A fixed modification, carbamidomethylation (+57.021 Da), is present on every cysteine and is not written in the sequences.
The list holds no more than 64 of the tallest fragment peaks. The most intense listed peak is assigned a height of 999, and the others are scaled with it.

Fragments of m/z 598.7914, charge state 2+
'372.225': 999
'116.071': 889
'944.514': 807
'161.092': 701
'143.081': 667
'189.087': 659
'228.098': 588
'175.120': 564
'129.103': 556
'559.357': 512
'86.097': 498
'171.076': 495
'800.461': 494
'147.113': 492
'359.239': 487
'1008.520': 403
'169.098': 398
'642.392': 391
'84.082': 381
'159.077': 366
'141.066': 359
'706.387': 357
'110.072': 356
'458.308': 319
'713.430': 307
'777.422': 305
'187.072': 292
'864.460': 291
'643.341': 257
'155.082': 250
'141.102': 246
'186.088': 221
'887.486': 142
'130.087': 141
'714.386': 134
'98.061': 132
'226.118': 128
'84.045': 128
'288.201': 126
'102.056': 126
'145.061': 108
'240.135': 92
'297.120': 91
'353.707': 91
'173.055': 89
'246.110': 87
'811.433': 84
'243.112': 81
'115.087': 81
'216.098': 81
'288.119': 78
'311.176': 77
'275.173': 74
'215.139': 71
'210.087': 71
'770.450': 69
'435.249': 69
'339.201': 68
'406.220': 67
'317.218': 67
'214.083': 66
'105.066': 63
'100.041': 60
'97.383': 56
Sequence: STGSSAM[Oxidation]TVALR (confidence 90%)
Modifications: oxidation on M7; Chemical formula: C47H85N15O19S; Calculated mass: 1195.5867 Da; Error: -15.4 ppm; Share of listed intensity explained: 47%; From protein: Solute carrier family 43 member 3 (SLC43A1, A0ABI7Z743); Protein's organism: Felis catus; Observed mass: 1195.568 Da; Order taken from the database: S1-T2
Ions assigned: 86.097 = L/I immonium; 161.092 = a2; 171.076 = b2-H2O; 175.120 = y1; 189.087 = b2; 228.098 = b3-H2O; 246.110 = b3; 288.201 = y2; 359.239 = y3; 458.308 = y4; 559.357 = y5; 642.392 = y6-CH4SO; 706.387 = y6; 713.430 = y7-CH4SO; 777.422 = y7; 800.461 = y8-CH4SO; 864.460 = y8; 944.514 = y10-CH4SO; 1008.520 = y10

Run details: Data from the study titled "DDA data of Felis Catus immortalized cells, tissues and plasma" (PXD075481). The origin of the sample is Felis catus. Experimental condition: material: brain tissue; health: healthy. Enzymatic digestion was performed using trypsin. The peptide ions were fragmented by HCD; the mass spectrometer was Q Exactive HF.